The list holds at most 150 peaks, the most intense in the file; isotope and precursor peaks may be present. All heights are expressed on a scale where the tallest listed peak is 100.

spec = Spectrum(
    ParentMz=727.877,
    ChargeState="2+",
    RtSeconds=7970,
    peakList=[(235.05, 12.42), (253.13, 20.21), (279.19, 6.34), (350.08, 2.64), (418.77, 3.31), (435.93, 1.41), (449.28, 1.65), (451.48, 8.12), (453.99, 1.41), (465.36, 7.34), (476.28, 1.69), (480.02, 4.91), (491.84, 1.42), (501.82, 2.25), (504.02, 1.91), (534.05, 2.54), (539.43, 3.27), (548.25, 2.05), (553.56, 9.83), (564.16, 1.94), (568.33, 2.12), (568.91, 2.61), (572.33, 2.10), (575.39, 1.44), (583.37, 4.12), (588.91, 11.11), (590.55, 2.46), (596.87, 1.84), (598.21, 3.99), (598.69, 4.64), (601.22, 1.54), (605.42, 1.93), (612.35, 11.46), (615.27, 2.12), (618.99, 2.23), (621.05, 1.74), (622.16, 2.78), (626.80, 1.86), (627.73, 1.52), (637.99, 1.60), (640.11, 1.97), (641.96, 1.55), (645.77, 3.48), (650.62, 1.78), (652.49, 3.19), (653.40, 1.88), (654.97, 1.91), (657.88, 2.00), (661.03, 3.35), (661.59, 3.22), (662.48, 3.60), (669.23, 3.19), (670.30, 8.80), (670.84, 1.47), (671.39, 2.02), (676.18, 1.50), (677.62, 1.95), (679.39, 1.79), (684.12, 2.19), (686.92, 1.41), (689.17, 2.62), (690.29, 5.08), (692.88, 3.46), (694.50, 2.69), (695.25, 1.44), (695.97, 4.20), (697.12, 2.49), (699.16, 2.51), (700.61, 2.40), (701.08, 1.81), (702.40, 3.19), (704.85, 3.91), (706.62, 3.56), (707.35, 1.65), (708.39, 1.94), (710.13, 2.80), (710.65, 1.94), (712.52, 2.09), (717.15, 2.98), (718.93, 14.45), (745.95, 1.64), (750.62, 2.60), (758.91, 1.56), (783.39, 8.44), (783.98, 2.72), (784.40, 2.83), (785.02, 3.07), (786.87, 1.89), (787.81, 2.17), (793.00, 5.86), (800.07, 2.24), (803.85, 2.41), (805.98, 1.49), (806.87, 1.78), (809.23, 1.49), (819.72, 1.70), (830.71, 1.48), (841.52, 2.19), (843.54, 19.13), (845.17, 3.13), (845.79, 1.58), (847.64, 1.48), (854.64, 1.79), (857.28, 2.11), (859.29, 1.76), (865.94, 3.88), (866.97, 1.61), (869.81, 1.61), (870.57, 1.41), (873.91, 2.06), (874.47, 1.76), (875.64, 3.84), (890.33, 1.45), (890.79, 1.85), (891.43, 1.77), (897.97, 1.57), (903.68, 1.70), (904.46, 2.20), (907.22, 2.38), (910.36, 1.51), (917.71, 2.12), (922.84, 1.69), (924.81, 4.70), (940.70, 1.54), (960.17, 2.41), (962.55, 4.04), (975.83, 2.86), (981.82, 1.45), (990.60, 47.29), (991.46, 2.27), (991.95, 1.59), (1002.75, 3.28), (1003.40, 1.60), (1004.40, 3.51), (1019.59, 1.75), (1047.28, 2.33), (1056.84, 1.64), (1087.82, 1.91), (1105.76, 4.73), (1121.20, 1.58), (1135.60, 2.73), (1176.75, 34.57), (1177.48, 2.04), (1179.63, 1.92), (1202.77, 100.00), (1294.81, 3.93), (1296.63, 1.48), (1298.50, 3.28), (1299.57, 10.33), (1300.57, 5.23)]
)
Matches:
1) [+304.2071]-MFFLFPDPH - 0.98
Modified residues: a TMTpro tag on the N-terminus | Backbone bonds with an ion: 5 of 8 | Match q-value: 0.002 | Source protein: tRNA (guanine-N(7)-)-methyltransferase (Mettl1, Q9Z120) | Residues: 151-159 | Taxon: Mus musculus | Neutral mass: 1453.739 Da | Specificity: one end was not made by the enzyme | Stretches of unproven order: M1-F2, F3-L4, P6-D7
Fragment annotation:
| m/z | ion |
|---|---|
| 235.05 | y2-H2O |
| 253.13 | y2 |
| 583.37 | b2 |
| 612.35 | y5 |
| 702.40 | a3 |
| 712.52 | b3-H2O |
| 718.93 | precursor-H2O++ |
| 843.54 | b4 |
| 990.60 | b5 |
| 991.46 | b5 M+1 |
| 1202.77 | b7 |
| 1299.57 | b8 |
| 1300.57 | b8 M+1 |

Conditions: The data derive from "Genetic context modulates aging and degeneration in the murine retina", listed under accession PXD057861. The sample was sourced from Mus musculus. Experimental condition: material: retina; mixed conditions: nine mouse strains at 4, 12 and 18 months, both sexes, plus pooled carrier channel. Digestion: trypsin. MS2 spectra: CID, acquired on Orbitrap Eclipse. The fragment scans are low resolution (about ±0.5 m/z).